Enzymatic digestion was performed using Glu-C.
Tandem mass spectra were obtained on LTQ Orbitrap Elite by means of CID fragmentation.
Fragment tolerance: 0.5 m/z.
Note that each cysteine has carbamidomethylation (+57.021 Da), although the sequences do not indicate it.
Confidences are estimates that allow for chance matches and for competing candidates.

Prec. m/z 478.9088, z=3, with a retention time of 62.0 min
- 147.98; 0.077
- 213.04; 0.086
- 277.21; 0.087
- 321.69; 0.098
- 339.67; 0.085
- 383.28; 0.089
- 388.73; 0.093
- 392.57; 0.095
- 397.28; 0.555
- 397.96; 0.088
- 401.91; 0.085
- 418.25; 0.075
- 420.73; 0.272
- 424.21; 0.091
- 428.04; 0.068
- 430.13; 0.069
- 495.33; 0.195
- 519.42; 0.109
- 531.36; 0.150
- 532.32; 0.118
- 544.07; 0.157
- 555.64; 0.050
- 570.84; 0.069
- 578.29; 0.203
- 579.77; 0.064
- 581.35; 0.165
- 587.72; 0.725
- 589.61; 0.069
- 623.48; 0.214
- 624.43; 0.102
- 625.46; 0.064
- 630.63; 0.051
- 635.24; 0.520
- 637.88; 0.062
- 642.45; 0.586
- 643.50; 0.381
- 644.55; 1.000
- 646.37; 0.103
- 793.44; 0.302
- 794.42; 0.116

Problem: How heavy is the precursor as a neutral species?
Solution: The neutral mass is 1433.705 Da, from (m/z − 1.00728) × 3.

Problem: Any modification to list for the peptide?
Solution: Negative.

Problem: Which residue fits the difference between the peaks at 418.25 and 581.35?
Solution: The match is tyrosine (Y): gap 163.10, residue mass 163.06.

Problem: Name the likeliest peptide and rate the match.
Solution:
  FNRYPDPRQIE - very strong, 99%

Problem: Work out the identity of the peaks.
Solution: y1 147.98 | y5++ 321.69 | b5++ 339.67 | b6++ 397.28 | b3 418.25 | y7++ 428.04 | b4 581.35 | y9++ or b9++ 587.72 | y5 642.45 | y10++ or b10++ 644.55 | b6 793.44 | b6 13C 794.42

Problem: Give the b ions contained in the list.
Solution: b3, b4, b5 and b6.